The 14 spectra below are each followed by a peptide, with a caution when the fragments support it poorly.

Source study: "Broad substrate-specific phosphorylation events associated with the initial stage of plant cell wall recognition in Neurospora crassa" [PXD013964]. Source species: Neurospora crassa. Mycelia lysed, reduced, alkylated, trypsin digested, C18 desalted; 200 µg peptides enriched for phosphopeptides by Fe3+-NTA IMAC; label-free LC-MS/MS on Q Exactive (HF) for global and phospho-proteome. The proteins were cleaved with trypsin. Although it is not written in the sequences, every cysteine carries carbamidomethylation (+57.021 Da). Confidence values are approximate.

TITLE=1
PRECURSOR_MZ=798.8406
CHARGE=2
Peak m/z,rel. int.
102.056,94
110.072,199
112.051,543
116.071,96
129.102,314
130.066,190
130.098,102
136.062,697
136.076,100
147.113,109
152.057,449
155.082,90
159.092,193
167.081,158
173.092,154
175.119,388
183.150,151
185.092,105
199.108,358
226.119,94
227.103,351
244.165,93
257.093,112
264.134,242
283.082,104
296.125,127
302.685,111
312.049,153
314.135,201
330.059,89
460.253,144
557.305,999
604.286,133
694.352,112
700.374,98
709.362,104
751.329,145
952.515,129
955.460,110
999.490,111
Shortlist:
- WSPESANTS[Phospho]PPSTR: 0.45
- WSPES[Phospho]ANTSPPSTR: 0.20
- WSPESANT[Phospho]SPPSTR: 0.05
The peaks do not settle the modification site.
Neutral mass: 1595.667 Da
Marked peaks for the first candidate: 102.056 -> immonium E | 159.092 -> immonium W | 175.119 -> y1 | 296.125 -> int. SPE-H2O | 314.135 -> int. SPE | 460.253 -> y4 | 557.305 -> y5 | 999.490 -> y10-H3PO4

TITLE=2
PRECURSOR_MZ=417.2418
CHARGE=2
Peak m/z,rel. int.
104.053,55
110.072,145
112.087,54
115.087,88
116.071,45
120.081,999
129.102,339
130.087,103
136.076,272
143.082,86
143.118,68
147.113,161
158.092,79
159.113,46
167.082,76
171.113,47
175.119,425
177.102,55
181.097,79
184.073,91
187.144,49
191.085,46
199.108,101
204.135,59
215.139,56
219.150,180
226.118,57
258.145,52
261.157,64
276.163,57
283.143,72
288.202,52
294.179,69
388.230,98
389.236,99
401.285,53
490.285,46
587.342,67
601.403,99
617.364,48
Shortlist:
- TARESLR via the M+1 peak: 0.30
- VFPTIEK: 0.25
The evidence is split between these peptides.
Neutral mass: 832.469 Da (M+1 peak)
Marked peaks for the first candidate: 112.087 -> immonium R-NH3 | 158.092 -> y1-NH3 | 175.119 -> y1 | 288.202 -> y2

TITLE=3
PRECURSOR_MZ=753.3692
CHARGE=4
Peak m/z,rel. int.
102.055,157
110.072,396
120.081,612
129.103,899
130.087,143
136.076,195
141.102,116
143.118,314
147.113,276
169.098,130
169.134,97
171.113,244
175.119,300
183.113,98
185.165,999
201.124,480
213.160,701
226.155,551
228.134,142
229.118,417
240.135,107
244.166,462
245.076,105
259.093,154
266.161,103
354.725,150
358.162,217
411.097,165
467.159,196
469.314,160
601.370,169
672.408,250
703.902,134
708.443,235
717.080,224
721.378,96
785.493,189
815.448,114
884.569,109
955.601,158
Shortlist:
- VLVEEVEDEDLHKPVSSSET[Phospho]PAAPKPK: 0.20
- VLVEEVEDEDLHKPVS[Phospho]SSETPAAPKPK: 0.15
- VLVEEVEDEDLHKPVSS[Phospho]SETPAAPKPK: 0.10
- VLVEEVEDEDLHKPVSSS[Phospho]ETPAAPKPK: 0.10
The peaks do not settle the modification site.
Neutral mass: 3009.448 Da
Marked peaks for the first candidate: 102.055 -> immonium E | 110.072 -> immonium H | 129.103 -> y1-H2O | 130.087 -> y1-NH3 | 147.113 -> y1 | 185.165 -> a2 | 213.160 -> b2 | 226.155 -> y2-H2O | 240.135 -> int. PAA | 244.166 -> y2 | 354.725 -> y7^2 | 358.162 -> int. VEE | 469.314 -> y4 | 708.443 -> y7

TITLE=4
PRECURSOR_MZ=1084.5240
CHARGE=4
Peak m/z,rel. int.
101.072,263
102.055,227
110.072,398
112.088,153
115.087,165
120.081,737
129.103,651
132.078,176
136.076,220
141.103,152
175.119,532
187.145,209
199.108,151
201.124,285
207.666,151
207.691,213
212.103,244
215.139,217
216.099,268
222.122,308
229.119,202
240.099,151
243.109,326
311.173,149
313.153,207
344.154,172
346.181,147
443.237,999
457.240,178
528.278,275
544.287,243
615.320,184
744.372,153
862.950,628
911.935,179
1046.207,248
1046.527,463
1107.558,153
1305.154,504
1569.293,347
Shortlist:
- LTNQQTSQQAPNTSKPFQQQQQPPLYHQPSRES[Phospho]LYR via the M+1 peak: 0.35
- LTNQQTSQQAPNTSKPFQQQQQPPLYHQPS[Phospho]RESLYR via the M+1 peak: 0.25
The peaks do not settle the modification site.
Neutral mass: 4334.067 Da (M+1 peak)
Marked peaks for the first candidate: 101.072 -> immonium Q | 102.055 -> immonium E | 110.072 -> immonium H | 112.088 -> immonium R-NH3 | 120.081 -> immonium F | 136.076 -> immonium Y | 175.119 -> y1 | 187.145 -> a2 | 215.139 -> b2 | 311.173 -> b3-H2O | 313.153 -> int. PNT | 344.154 -> int. TNQ | 457.240 -> b4 | 528.278 -> int. PNTSK | 862.950 -> y14-H3PO4^2 | 911.935 -> y14^2

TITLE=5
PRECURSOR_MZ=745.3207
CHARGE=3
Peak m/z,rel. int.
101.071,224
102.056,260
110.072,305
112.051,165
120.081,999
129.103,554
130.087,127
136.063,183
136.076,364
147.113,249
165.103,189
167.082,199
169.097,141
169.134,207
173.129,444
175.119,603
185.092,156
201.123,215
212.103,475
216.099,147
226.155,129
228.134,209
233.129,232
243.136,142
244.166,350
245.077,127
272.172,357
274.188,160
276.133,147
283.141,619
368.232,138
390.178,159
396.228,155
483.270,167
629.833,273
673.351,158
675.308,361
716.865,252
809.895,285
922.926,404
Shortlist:
- PNAIMPYPES[Phospho]NDEHVGEVR: 0.70
Neutral mass: 2232.940 Da
Marked peaks: 102.056 -> immonium E | 110.072 -> immonium H | 136.076 -> immonium Y | 175.119 -> y1 | 212.103 -> b2 | 274.188 -> y2 | 283.141 -> b3 | 368.232 -> a4 | 396.228 -> b4 | 675.308 -> y12-H3PO4^2

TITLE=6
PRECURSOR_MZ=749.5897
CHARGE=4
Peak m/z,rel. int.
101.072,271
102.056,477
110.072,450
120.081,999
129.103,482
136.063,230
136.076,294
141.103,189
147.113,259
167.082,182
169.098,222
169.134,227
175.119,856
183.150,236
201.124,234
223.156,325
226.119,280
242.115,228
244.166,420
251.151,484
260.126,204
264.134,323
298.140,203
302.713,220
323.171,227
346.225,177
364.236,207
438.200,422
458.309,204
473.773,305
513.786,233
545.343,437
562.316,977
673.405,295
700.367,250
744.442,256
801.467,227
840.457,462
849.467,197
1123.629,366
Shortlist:
- HLILS[Phospho]FPERDDESEEDEEAQSAVLR via the M+1 peak: 0.80
- HLILSFPERDDES[Phospho]EEDEEAQSAVLR via the M+1 peak: 0.05
The peaks do not settle the modification site.
Neutral mass: 2994.330 Da (M+1 peak)
Marked peaks for the first candidate: 101.072 -> immonium Q | 102.056 -> immonium E | 110.072 -> immonium H | 120.081 -> immonium F | 175.119 -> y1 | 223.156 -> a2 | 251.151 -> b2 | 346.225 -> b3-H2O | 364.236 -> b3 | 458.309 -> y4 | 545.343 -> y5 | 673.405 -> y6 | 744.442 -> y7

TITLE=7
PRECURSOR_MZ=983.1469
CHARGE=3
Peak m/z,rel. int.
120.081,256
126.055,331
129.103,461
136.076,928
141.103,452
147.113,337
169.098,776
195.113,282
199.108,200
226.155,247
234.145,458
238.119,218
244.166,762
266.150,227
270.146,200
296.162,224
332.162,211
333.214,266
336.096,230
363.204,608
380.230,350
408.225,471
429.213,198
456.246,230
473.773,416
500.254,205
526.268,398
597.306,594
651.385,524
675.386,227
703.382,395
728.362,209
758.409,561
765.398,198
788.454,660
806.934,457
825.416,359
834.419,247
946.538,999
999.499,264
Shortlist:
- S[Phospho]PAPPPAYAPAYAPPPAYEAVPTSAVVSK via the M+1 peak: 0.90
Cleavages seen: 7 of 28
Neutral mass: 2946.419 Da (M+1 peak)
Residues whose order the peaks leave open: S1-A3, P4-A13, P15-V21, P22-V26
Marked peaks: 129.103 -> y1-H2O | 136.076 -> immonium Y | 147.113 -> y1 | 234.145 -> y2 | 238.119 -> b3-H3PO4 | 266.150 -> int. PAP | 332.162 -> int. PAY | 333.214 -> y3 | 336.096 -> b3 | 363.204 -> int. PAPP | 429.213 -> int. PPAY | 456.246 -> int. PTSAV | 500.254 -> int. PPAYA | 526.268 -> int. PPPAY | 597.306 -> int. PPPAYA | 758.409 -> y15^2 | 788.454 -> y8 | 806.934 -> y16^2 | 834.419 -> b9-H3PO4

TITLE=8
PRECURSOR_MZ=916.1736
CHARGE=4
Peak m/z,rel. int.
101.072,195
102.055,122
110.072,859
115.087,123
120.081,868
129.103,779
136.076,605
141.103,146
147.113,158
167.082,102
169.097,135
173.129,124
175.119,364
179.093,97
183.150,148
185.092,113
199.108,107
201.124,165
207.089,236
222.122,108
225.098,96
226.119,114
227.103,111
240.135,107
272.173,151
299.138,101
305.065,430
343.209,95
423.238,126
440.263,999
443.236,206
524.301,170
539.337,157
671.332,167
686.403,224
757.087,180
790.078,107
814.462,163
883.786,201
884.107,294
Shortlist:
- HS[Phospho]PPAGSKPEAANFPQTHYTMSSNTQQFVPPAR via the M+1 peak: 0.30
Neutral mass: 3660.665 Da (M+1 peak)
Marked peaks: 101.072 -> immonium Q | 102.055 -> immonium E | 110.072 -> immonium H | 120.081 -> immonium F | 136.076 -> immonium Y | 141.103 -> int. PA-CO | 169.097 -> int. PA | 175.119 -> y1 | 199.108 -> int. PE-CO | 207.089 -> b2-H3PO4 | 226.119 -> int. PQ | 227.103 -> int. PE | 305.065 -> b2 | 343.209 -> y3 | 423.238 -> y4-NH3 | 440.263 -> y4 | 539.337 -> y5 | 686.403 -> y6 | 814.462 -> y7

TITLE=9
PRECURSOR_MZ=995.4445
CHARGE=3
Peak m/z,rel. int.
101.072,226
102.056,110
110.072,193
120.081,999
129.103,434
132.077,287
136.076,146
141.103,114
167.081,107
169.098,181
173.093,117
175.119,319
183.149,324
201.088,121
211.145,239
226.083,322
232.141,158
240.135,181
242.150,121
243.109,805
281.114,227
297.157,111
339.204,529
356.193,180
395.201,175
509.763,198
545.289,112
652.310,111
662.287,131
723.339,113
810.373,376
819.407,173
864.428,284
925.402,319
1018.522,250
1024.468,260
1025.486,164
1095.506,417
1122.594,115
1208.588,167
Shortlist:
- NQIPTDGHAT[Phospho]PTGS[Phospho]PFIAPGHGHGTVTR via the M+1 peak: 0.25
- NQIPT[Phospho]DGHATPTGS[Phospho]PFIAPGHGHGTVTR via the M+1 peak: 0.10
- NQIPT[Phospho]DGHAT[Phospho]PTGSPFIAPGHGHGTVTR via the M+1 peak: 0.05
- NQIPTDGHATPT[Phospho]GS[Phospho]PFIAPGHGHGTVTR via the M+1 peak: 0.05
The peaks do not settle the modification site.
Neutral mass: 2983.312 Da (M+1 peak)
Marked peaks for the first candidate: 101.072 -> immonium Q | 110.072 -> immonium H | 120.081 -> immonium F | 175.119 -> y1 | 226.083 -> b2-NH3 | 243.109 -> b2 | 339.204 -> int. QIP | 356.193 -> b3 | 395.201 -> int. HGTV | 509.763 -> y10^2 | 1018.522 -> y10

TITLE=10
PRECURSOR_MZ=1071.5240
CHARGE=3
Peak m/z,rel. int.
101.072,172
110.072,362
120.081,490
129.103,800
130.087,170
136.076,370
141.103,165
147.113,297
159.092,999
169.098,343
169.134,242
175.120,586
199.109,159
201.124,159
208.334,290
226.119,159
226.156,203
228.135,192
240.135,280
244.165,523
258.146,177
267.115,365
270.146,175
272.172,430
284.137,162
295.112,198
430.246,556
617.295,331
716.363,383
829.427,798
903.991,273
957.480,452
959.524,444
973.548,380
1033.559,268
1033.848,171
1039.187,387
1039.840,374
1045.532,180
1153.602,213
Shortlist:
- EKAAAAAHIGLPATSTWGTGS[Phospho]PVGAPASGSPWK via the M+1 peak: 0.35
- EKAAAAAHIGLPATSTWGT[Phospho]GSPVGAPASGSPWK via the M+1 peak: 0.05
- EKAAAAAHIGLPATS[Phospho]TWGTGSPVGAPASGSPWK via the M+1 peak: 0.05
- EKAAAAAHIGLPATST[Phospho]WGTGSPVGAPASGSPWK via the M+1 peak: 0.05
The peaks do not settle the modification site.
Neutral mass: 3211.550 Da (M+1 peak)
Marked peaks for the first candidate: 110.072 -> immonium H | 129.103 -> y1-H2O | 130.087 -> y1-NH3 | 147.113 -> y1 | 159.092 -> immonium W | 226.119 -> int. GAP | 228.135 -> int. VGA | 240.135 -> b2-H2O | 258.146 -> b2 | 270.146 -> int. PAT | 430.246 -> y3 | 829.427 -> y8 | 957.480 -> y10 | 1153.602 -> y12

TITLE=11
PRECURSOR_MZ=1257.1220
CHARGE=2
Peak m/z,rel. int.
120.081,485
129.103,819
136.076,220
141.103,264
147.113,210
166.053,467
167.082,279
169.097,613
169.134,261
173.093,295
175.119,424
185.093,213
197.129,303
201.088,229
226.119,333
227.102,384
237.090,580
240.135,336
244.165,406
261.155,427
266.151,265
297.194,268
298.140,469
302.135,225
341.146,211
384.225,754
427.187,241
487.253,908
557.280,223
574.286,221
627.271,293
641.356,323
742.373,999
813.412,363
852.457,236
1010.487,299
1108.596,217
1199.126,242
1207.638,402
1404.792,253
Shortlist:
- KTAT[Phospho]PAEEAEPAKPVVAPASPENK via the M+1 peak: 0.65
- KT[Phospho]ATPAEEAEPAKPVVAPASPENK via the M+1 peak: 0.20
The peaks do not settle the modification site.
Neutral mass: 2512.229 Da (M+1 peak)
Marked peaks for the first candidate: 129.103 -> y1-H2O | 147.113 -> y1 | 240.135 -> int. APA | 261.155 -> y2 | 297.194 -> int. PAK | 298.140 -> int. PAE | 341.146 -> int. PEN | 384.225 -> b4-H3PO4 | 487.253 -> y4 | 574.286 -> y5 | 742.373 -> y7 | 813.412 -> y8 | 1010.487 -> b10-H3PO4 | 1108.596 -> y11 | 1207.638 -> parent-H3PO4^2 | 1404.792 -> y14

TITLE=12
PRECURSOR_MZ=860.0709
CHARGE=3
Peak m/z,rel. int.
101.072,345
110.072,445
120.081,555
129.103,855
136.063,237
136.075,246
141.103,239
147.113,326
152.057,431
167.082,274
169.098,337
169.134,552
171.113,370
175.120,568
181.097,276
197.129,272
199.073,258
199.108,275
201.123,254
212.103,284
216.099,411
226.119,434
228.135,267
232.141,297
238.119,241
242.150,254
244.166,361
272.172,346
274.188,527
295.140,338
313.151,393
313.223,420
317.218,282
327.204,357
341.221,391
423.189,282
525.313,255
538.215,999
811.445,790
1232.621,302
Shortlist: unidentified
Neutral mass: 2577.191 Da

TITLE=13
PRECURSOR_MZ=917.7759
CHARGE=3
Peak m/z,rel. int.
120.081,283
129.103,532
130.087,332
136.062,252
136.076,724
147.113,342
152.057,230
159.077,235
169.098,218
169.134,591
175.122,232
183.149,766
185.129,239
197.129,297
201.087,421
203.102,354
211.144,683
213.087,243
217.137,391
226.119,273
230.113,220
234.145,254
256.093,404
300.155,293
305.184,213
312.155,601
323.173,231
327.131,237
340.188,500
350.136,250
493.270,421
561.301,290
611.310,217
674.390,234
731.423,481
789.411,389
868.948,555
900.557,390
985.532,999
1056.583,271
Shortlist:
- TTPDTIS[Phospho]PGTSVLADSAAPVDINAAASK via the M+1 peak: 0.40
- TTPDTISPGTSVLADS[Phospho]AAPVDINAAASK via the M+1 peak: 0.25
- TTPDT[Phospho]ISPGTSVLADSAAPVDINAAASK via the M+1 peak: 0.10
- TTPDTISPGTS[Phospho]VLADSAAPVDINAAASK via the M+1 peak: 0.05
The peaks do not settle the modification site.
Neutral mass: 2750.306 Da (M+1 peak)
Marked peaks for the first candidate: 129.103 -> y1-H2O | 130.087 -> y1-NH3 | 147.113 -> y1 | 203.102 -> b2 | 230.113 -> int. SAA | 234.145 -> y2 | 300.155 -> b3 | 305.184 -> y3 | 312.155 -> int. PVD | 493.270 -> y10^2 | 561.301 -> y6 | 611.310 -> b6-H2O | 674.390 -> y7 | 789.411 -> y8 | 985.532 -> y10 | 1056.583 -> y11

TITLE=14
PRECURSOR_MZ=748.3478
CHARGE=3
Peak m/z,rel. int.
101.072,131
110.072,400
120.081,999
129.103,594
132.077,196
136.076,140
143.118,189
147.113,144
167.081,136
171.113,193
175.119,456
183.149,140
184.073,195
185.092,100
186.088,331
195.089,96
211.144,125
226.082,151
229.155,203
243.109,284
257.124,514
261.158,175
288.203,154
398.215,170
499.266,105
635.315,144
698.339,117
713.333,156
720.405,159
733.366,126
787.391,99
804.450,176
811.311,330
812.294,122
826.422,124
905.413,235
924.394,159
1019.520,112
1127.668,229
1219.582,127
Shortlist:
- RTSS[Phospho]NGQLVGSGIGDYATHGGK via the M+1 peak: 0.35
- RTS[Phospho]SNGQLVGSGIGDYATHGGK via the M+1 peak: 0.35
- RT[Phospho]SSNGQLVGSGIGDYATHGGK via the M+1 peak: 0.20
The peaks do not settle the modification site.
Neutral mass: 2242.022 Da (M+1 peak)
Marked peaks for the first candidate: 101.072 -> immonium Q | 110.072 -> immonium H | 129.103 -> y1-H2O | 136.076 -> immonium Y | 147.113 -> y1 | 261.158 -> y3 | 398.215 -> y4 | 499.266 -> y5 | 713.333 -> b7-H3PO4 | 733.366 -> y7 | 811.311 -> b7 | 826.422 -> b8-H3PO4 | 905.413 -> y9 | 924.394 -> b8 | 1219.582 -> y13